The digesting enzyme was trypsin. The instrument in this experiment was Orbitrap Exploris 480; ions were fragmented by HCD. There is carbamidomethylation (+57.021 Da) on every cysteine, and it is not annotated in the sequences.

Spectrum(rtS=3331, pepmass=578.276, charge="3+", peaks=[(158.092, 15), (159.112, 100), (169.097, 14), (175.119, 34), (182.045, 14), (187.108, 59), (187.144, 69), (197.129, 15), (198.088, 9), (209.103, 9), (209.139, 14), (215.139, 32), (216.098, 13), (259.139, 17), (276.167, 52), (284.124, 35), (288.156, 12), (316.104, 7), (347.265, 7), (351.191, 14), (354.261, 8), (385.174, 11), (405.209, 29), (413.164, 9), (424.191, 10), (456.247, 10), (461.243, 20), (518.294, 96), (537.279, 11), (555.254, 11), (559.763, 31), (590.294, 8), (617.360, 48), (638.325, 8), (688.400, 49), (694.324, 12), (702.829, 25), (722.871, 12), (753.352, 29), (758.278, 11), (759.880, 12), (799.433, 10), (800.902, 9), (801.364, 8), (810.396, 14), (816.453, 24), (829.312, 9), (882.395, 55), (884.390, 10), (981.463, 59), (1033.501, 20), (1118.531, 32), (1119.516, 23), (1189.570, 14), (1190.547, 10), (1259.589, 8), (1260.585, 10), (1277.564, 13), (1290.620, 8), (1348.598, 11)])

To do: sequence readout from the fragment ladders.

The precursor at m/z 578.276 with charge 3+ has a neutral mass of 1731.806 Da.

The y ladder begins at 19.018 (water plus a proton) and is read from the C-terminus:
y1 175.119: +156.101 = R
y2 276.167: +101.048 = T
y3 405.209: +129.042 = E
y4 518.294: +113.085 = L/I
y5 617.360: +99.066 = V
y6 688.400: +71.040 = A
y7 816.453: +128.053 = Q
y9 1033.501: +217.048 = a gap (could be C(+57.02) + G, in either order)
y11 1277.564: +244.063 = a gap (could be D + E, in either order)
y12 1348.598: +71.034 = A
The gap from the last y ion to the whole peptide (MH+) is 384.22, which corresponds to an open gap

b ladder (N-terminus first), start = proton (1.007):
b2 187.108: +186.101 = a gap (could be S + V, in either order)
b3 288.156: +101.048 = T
b5 456.247: +168.091 = a gap (could be A + P, in either order)

From b 288.156, y 1348.598 and the neutral mass: 97.07 = P

Together the steps give [186.101 Da]TPA[244.063 Da][217.048 Da]QAVLETR, with each open stretch written as its mass. L = Leu or Ile.

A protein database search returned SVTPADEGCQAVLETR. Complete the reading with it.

186.101 Da is SV, whose residues add up to 186.100.
244.063 Da is DE, whose residues add up to 244.070.
217.048 Da is GC[+57.0215], whose residues add up to 217.052.
The whole peptide comes to 1731.810 Da, against 1731.806 measured.

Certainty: almost certain
Marked peaks: 158.092 (y1-NH3) | 159.112 (a2) | 169.097 (b2-H2O) | 175.119 (y1) | 187.108 (b2) | 259.139 (y2-NH3) | 276.167 (y2) | 284.124 (internal PAD) | 288.156 (b3) | 385.174 (internal TPAD) | 405.209 (y3) | 413.164 (internal PADE) | 456.247 (b5) | 518.294 (y4) | 617.360 (y5) | 688.400 (y6) | 799.433 (y7-NH3) | 816.453 (y7) | 1033.501 (y9) | 1259.589 (y11-H2O) | 1260.585 (y11-H2O iso1) | 1277.564 (y11) | 1348.598 (y12)